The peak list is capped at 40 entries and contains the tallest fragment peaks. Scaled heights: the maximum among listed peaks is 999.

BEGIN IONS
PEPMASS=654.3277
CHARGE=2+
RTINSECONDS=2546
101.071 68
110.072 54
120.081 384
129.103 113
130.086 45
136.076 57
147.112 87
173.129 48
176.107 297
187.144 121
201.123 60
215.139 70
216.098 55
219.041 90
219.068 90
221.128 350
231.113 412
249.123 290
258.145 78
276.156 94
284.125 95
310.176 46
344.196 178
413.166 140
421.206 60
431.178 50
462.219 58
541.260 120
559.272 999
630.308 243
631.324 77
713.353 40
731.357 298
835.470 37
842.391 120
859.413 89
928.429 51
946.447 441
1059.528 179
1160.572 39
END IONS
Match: FTLSQTAPGEEK
ID confidence: 99%
Formula: C57H90N14O21; Intensity explained: 87%; Organism: Drosophila melanogaster; Precursor neutral mass: 1306.641 Da; Order taken from the database: G9-E10
Marked peaks:
* 101.071 = imm. Q
* 120.081 = imm. F
* 129.103 = y1-H2O
* 130.086 = y1-NH3
* 147.112 = y1
* 173.129 = internal-LS-CO
* 187.144 = internal-TL-CO
* 201.123 = internal-LS
* 215.139 = internal-TL
* 216.098 = internal-SQ
* 221.128 = a2
* 231.113 = b2-H2O
* 249.123 = b2
* 258.145 = y2-H2O
* 276.156 = y2
* 284.125 = internal-PGE
* 344.196 = b3-H2O
* 413.166 = internal-PGEE
* 421.206 = y8-H2O²⁺
* 462.219 = y4
* 541.260 = y5-H2O
* 559.272 = y5
* 630.308 = y6
* 731.357 = y7
* 842.391 = y8-NH3
* 859.413 = y8
* 928.429 = y9-H2O
* 946.447 = y9
* 1059.528 = y10
* 1160.572 = y11

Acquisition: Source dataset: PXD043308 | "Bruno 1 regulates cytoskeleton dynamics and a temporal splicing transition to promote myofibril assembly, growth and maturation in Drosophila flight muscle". This sample is of Drosophila melanogaster origin. Recorded for this sample: material: flight muscle. Proteolytic enzyme: trypsin. For these measurements the instrument was Q Exactive HF and fragmentation was done by HCD.